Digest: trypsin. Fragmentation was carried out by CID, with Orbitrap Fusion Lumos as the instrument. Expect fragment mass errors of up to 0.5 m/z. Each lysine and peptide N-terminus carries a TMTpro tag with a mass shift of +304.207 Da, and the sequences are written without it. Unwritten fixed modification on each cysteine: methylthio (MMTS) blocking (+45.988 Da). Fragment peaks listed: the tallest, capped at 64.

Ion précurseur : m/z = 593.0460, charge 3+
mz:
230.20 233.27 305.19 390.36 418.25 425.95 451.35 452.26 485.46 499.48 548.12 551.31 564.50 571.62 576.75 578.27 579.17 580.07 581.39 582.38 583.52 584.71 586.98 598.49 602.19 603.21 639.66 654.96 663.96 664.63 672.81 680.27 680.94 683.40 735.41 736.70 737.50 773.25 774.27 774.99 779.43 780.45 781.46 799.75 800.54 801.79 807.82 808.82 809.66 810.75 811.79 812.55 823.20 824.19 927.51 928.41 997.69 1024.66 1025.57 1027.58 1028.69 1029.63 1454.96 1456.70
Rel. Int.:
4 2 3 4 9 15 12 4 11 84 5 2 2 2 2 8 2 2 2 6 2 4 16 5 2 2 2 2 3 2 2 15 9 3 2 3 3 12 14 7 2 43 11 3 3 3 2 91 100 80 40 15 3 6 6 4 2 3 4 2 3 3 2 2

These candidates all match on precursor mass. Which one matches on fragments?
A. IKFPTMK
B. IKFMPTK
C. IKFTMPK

A, IKFPTMK.

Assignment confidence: very strong, 99%
Annotation: 499.48 [b3(2+)] | 780.45 [y4] | 586.98 [parent-18(3+)] | 425.95 [b2(2+)] | 680.27 [y6(2+)] | 451.35 [y1] | 781.46 [y4+i] | 418.25 [b1] | 927.51 [y5] | 582.38 [y2] | 598.49 [b5(2+)] | 390.36 [a1] | 928.41 [y5+i] | 452.26 [y1+i] | 663.96 [b6(2+)] | 683.40 [y3] | 997.69 [b3] | 583.52 [y2+i] | 654.96 [b6-18(2+)]